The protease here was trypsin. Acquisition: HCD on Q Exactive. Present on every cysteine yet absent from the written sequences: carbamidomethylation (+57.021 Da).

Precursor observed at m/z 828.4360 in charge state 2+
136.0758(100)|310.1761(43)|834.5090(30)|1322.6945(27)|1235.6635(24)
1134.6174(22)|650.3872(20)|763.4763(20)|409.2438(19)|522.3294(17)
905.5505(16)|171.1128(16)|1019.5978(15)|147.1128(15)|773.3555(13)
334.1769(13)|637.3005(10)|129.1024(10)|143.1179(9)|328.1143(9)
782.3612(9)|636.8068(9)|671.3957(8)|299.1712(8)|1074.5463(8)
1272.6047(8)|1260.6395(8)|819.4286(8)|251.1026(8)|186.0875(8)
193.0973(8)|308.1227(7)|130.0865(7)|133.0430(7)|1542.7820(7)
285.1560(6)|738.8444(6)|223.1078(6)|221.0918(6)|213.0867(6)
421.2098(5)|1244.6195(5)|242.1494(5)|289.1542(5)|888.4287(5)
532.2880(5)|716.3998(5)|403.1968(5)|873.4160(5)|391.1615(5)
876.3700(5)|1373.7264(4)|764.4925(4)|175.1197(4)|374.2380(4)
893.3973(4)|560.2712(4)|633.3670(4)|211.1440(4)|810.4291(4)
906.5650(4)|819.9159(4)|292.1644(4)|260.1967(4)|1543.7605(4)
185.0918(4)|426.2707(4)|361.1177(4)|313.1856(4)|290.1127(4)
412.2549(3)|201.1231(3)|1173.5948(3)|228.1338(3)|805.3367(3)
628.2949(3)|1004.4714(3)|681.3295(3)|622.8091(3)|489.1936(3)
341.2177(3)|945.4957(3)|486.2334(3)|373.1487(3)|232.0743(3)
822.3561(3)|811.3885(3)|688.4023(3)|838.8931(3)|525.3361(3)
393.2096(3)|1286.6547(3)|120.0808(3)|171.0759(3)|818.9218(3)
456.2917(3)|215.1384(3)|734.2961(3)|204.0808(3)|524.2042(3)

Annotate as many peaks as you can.
y1 (147.11), y2 (310.18), y3 (409.24), y4 (522.33), y5 (650.39), y6 (763.48), y7 (834.51), y8 (905.55), y9 (1019.60), y10 (1134.62), y11 (1235.66), y12 (1322.69), y14 (1542.78), b2 (171.11), b3 (334.18), b4 (421.21), b8 (822.36), b9 (893.40), y1-H2O (129.10), y1-NH3 (130.09), y2-H2O (292.16), y5-NH3 (633.37), b4-H2O (403.20), b7-NH3 (734.30), b8-NH3 (805.34), b9-NH3 (876.37), a2 (143.12), precursor-H2O^2 (819.43), precursor-NH3^2 (819.92), internal-NA (186.09), internal-GY-CO (193.10), internal-GY (221.09), internal-YS-CO (223.11), internal-IQ (242.15), internal-YS (251.10), internal-GYS-H2O (290.11), internal-GYS (308.12), internal-AIQ (313.19), internal-QLV (341.22), internal-AIQL (426.27), Y immonium (136.08)

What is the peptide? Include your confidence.
IGYSTDNAAIQLVYK [99%]

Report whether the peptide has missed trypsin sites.
Missed sites: 0.

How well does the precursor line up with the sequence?
By calculation the m/z is 828.4356, which means an error of +0.5 ppm.